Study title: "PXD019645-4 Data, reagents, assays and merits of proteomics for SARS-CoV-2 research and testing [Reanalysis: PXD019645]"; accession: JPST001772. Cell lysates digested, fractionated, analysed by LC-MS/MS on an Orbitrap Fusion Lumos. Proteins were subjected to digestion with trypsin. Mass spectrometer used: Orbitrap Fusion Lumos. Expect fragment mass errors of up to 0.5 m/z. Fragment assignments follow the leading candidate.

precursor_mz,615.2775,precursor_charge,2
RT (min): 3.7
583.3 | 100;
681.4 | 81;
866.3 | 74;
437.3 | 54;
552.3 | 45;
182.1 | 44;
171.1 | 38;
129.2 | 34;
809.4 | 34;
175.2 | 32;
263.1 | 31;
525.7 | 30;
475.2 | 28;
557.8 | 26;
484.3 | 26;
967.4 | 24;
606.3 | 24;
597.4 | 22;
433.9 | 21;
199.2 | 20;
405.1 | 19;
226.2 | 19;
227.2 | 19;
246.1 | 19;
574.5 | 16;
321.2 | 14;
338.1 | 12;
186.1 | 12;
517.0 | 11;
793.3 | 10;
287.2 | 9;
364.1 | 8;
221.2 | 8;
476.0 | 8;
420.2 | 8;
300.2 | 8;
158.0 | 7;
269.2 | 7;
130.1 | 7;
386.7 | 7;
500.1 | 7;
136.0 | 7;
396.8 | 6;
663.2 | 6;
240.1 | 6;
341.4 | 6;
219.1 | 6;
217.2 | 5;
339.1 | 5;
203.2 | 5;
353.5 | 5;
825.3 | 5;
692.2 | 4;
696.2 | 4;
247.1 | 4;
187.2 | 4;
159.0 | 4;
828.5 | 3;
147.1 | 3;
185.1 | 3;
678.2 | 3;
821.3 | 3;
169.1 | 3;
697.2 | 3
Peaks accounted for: y1 +R (175.2), y2 +Y (338.1), y3 +V (437.3), y4 +D (552.3), y5 +E (681.4), y5++ (341.4), y6 +K (809.4), y7 +G (866.3), y7++ (433.9), y8 +T (967.4), y8++ (484.3), y9++ +M[Oxidation] (557.8), b2 +DM[Oxidation] (263.1), b3 +T (364.1), b6 +GKE (678.2), b7 +D (793.3), y1-NH3 (158.0), y2-NH3 (321.2), y3-NH3 (420.2), y5-H2O (663.2), y8-H2O++ (475.2), precursor-H2O++ (606.3), imm. Y (136.0)
Suggested sequence: DM[Oxidation]TGKEDVYR
Confidence: 0.99
Other possibilities: none in contention
Mods: oxidation on M2
Chemical formula: C50H80N14O20S
Calculated monoisotopic mass: 1228.5394 Da
Precursor mass error: +0.8 ppm
Share of listed intensity explained: 52%
Observed mass: 1228.540 Da
Residues whose order the peaks leave open: none